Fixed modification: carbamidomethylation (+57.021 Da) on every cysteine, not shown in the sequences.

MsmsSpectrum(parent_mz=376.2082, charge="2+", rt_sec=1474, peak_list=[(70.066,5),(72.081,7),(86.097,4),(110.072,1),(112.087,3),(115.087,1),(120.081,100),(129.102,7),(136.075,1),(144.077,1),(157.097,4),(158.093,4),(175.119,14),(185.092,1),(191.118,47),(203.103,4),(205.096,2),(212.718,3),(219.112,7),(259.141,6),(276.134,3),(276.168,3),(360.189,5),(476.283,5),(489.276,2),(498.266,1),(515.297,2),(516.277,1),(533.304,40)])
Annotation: y1 +R (175.119) | y2 +T (276.168) | y4 +VT (476.283) | y5 +G (533.304) | b2 +AF (219.112) | b3 +G (276.134) | y1-NH3 (158.093) | y2-NH3 (259.141) | y3-NH3 (360.189) | y5-H2O (515.297) | y5-NH3 (516.277) | a2 (191.118) | int(GV-CO) (129.102) | int(GV) (157.097) | int(TT-H2O) (185.092) | int(TT) (203.103) | int(FG) (205.096) | immonium V (72.081) | immonium R-NH3 (112.087) | immonium F (120.081)
Potential peptides:
1) AFGVTTR (confidence 0.95)
Modified residues: none
Precursor mass error: -0.8 ppm
Explained intensity: 93%
Order not shown by the fragments: A1-F2, V4-T5

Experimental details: The specimen is from Hyphomicrobium sp. MC8b. Enzymatic digestion was performed using trypsin. Run on Q Exactive HF.